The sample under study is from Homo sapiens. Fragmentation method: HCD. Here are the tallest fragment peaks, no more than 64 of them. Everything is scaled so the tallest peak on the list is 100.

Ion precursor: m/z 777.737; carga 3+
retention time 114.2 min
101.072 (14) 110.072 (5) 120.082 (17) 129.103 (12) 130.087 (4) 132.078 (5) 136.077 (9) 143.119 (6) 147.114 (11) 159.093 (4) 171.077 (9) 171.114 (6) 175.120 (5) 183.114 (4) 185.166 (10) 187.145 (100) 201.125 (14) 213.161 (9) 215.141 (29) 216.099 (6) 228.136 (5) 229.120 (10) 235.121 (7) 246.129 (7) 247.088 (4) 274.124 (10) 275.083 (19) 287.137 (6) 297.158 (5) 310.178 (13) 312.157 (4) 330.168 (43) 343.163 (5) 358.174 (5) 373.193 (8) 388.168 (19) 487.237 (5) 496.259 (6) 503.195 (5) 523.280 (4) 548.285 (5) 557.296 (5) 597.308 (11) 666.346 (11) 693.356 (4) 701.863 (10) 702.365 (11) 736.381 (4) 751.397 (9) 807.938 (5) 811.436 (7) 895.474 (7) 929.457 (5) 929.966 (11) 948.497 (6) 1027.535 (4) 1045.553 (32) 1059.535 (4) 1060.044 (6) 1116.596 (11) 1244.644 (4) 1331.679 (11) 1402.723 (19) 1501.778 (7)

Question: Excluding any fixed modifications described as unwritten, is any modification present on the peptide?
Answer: Yes. To report: carbamidomethylation on C6.

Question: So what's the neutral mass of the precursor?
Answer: 2330.189 Da, which is the difference m/z − 1.00728 multiplied by 3.

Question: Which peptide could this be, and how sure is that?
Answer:
1. TLDLNC[Carbamidomethyl]LVASQAPHTITWYK 99%

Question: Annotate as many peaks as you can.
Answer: 101.072: imm Q, 110.072: imm H, 129.103: y(1)-H2O, 130.087: y(1)-NH3, 136.077: imm Y, 143.119: VA-CO internal, 147.114: y(1), 159.093: imm W, 171.114: VA internal, 185.166: LV-CO internal, 187.145: a(2), 201.125: LD-CO internal, 213.161: LV internal, 215.141: b(2), 216.099: SQ internal, 228.136: LN internal, 229.120: LD internal, 235.121: PH internal, 246.129: C[Carbamidomethyl]L-CO internal, 247.088: NC[Carbamidomethyl]-CO internal, 274.124: C[Carbamidomethyl]L internal, 275.083: NC[Carbamidomethyl] internal, 287.137: ASQ internal, 297.158: QAP internal, 310.178: y(2), 312.157: b(3)-H2O, 330.168: b(3), 343.163: DLN internal, 358.174: ASQA internal, 373.193: C[Carbamidomethyl]LV internal, 388.168: LNC[Carbamidomethyl] internal, 487.237: NC[Carbamidomethyl]LV internal, 496.259: y(3), 503.195: DLNC[Carbamidomethyl] internal, 523.280: y(8)^2+, 557.296: b(5), 597.308: y(4), 666.346: y(11)^2+, 701.863: y(12)^2+, 702.365: y(12)^2+ M+1, 736.381: PHTITW internal, 751.397: y(13)^2+, 807.938: y(14)^2+, 811.436: y(6), 948.497: y(7), 1027.535: y(8)-H2O, 1045.553: y(8), 1116.596: y(9), 1244.644: y(10), 1331.679: y(11), 1402.723: y(12), 1501.778: y(13)

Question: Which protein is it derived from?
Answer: Basement membrane-specific heparan sulfate proteoglycan core protein (HSPG2, P98160), residues 2550 to 2569.